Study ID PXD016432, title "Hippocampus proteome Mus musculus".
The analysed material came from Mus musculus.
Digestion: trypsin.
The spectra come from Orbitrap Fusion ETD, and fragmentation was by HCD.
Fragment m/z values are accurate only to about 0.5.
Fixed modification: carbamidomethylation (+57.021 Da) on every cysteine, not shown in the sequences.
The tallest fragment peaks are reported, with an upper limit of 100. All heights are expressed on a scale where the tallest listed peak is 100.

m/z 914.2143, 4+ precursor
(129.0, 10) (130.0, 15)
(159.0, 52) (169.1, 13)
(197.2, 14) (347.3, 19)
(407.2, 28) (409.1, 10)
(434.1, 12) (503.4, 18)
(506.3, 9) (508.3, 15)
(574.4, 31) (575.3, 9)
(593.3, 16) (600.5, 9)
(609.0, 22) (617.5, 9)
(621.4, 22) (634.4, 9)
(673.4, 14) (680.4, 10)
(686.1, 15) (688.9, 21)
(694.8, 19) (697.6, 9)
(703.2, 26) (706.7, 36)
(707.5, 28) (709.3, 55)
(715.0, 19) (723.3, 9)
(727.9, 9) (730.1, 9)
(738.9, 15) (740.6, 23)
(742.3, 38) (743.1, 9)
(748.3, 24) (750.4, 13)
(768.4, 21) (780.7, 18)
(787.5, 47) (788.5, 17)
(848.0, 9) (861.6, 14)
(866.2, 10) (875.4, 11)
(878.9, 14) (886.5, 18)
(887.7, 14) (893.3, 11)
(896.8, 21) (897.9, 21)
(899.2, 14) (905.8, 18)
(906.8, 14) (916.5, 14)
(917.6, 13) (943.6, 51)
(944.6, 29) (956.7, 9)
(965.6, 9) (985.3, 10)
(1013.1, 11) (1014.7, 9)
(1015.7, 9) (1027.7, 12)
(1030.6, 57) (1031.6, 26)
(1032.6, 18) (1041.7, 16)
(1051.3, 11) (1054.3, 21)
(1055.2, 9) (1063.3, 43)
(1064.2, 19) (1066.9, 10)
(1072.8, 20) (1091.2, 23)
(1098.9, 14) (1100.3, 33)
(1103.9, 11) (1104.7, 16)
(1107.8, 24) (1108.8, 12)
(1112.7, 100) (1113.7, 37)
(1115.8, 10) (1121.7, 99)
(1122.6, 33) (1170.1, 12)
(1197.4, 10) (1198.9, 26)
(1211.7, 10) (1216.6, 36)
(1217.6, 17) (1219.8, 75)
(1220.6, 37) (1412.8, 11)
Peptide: none found
Observed mass: 3652.828 Da